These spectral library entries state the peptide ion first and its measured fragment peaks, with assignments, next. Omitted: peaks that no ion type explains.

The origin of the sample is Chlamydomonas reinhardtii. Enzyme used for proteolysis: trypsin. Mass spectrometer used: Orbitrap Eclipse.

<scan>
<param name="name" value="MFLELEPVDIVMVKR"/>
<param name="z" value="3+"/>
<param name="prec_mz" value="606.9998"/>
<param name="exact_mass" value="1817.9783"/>
<mzs>197.128 215.139 243.134 251.121 279.116 312.155 528.815 533.323 584.331 632.391 649.878 714.401 763.375 770.941 1056.623 1074.508</mzs>
<intensities>14.3 13.5 39.3 100.0 63.7 14.5 79.5 16.9 23.4 30.8 27.1 52.5 15.6 78.8 48.2 15.6</intensities>
<label>"internal PV" "internal LE-CO" "internal LE" "a2" "b2" "internal PVD" "y9 2+" "y4" "y10-H2O 2+" "y5" "y11 2+" "y12 2+" "b6" "y13 2+" "y9" "b9"</label>
</scan>
Confidence: secure, 99%

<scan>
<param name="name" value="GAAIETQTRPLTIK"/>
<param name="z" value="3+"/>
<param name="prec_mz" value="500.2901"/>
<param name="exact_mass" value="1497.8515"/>
<mzs>157.134 185.128 200.103 215.139 243.134 260.197 285.192 313.187 361.245 433.926 457.606 478.798 494.288 494.623 529.322 571.381 584.838 593.843 650.385 676.897 685.904 828.527 956.590 1057.636 1168.666 1186.678</mzs>
<intensities>22.0 5.6 21.8 3.0 2.5 6.2 7.6 2.6 3.3 2.7 4.4 2.2 3.7 3.7 21.9 4.8 12.1 100.0 59.7 4.2 71.2 2.3 4.3 8.4 3.2 4.1</intensities>
<label>"internal AI-CO" "internal AI" "b3" "internal LT" "internal IE" "y2" "a4" "b4" "y3" "y11 3+" "y12 3+" "y8 2+" "parent-H2O 3+" "parent-H2O 3+ M+1" "y9 2+" "y5" "y10-H2O 2+" "y10 2+" "y11 2+" "y12-H2O 2+" "y12 2+" "y7" "y8" "y9" "y10-H2O" "y10"</label>
</scan>
Confidence: secure, 99%

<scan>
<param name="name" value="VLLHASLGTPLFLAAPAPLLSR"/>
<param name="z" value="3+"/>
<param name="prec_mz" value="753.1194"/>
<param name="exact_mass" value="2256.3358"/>
<mzs>183.149 211.144 256.164 358.212 377.235 486.287 495.292 534.341 551.835 585.372 616.363 625.370 625.870 656.409 672.906 681.911 682.412 708.424 717.430 717.931 743.942 744.443 791.478 824.499 874.514 892.524 895.535 1008.619 1102.661 1103.663 1155.690 1249.733 1250.732 1504.887</mzs>
<intensities>17.6 12.2 9.4 14.6 32.4 14.0 30.5 11.8 21.4 33.3 24.6 52.4 63.1 11.7 22.7 62.1 62.9 23.4 43.6 50.0 21.4 31.3 10.4 100.0 15.5 33.1 77.1 30.2 32.0 36.8 13.9 22.7 31.2 13.3</intensities>
<label>"internal PL-CO" "internal PL" "internal LAA" "y3-NH3" "y7 2+" "b10-H2O 2+" "b10 2+" "b5" "b11 2+" "y5" "b12-H2O 2+" "b12 2+" "b12 2+ M+1" "y6" "b13-H2O 2+" "b13 2+" "b13 2+ M+1" "b14-H2O 2+" "b14 2+" "b14 2+ M+1" "b15-H2O 2+" "b15-H2O 2+ M+1" "b8" "y8" "b9-H2O" "b9" "y9" "y10" "b11" "b11 M+1" "y11" "b12" "b12 M+1" "b15"</label>
</scan>
Confidence: secure, 99%